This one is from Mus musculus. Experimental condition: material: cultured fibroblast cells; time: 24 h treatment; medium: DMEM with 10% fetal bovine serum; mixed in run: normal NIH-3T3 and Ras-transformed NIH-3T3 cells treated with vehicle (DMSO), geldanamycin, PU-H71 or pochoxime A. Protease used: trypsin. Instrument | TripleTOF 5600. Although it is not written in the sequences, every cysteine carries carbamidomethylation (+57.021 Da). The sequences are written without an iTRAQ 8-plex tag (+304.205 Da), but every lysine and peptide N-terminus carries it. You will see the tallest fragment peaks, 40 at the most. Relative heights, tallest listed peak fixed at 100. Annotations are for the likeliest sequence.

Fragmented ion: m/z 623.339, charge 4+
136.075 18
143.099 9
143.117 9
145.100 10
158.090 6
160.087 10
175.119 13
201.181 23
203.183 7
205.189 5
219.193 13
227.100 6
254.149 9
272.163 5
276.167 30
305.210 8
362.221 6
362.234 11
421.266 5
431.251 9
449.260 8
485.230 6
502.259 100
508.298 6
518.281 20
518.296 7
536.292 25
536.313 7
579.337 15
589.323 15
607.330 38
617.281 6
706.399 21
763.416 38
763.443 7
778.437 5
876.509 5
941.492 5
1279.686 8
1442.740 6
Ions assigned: 502.259 is y4, 607.330 is b4, 763.416 is b6, 276.167 is y2, 536.292 is b3, 706.399 is b5, 518.281 is b3-H2O, 136.075 is imm Y, 589.323 is b4-H2O, 579.337 is a4, 175.119 is y1, 362.234 is b1, 431.251 is b2-H2O, 1279.686 is y8, 305.210 is whole tag, 449.260 is b2, 158.090 is y1-NH3, 485.230 is y4-NH3, 617.281 is y5, 227.100 is internal PE, 508.298 is a3, 1442.740 is y9, 421.266 is a2, 876.509 is b7, 778.437 is internal VMKD
Peptide call: GSSAVGLTAYVMKDPETR
Estimated confidence: 99%
Molecular formula: C94[13C]14H180N28[15N]2O34S; Monoisotopic mass: 2489.3409 Da; Backbone bonds with an ion: 13 of 17; From protein: DNA replication licensing factor MCM4 (Mcm4, P49717); Organism: Mus musculus; Measured neutral mass: 2489.327 Da; Residues the ladder does not order: T8-A9, V11-K13, P15-E16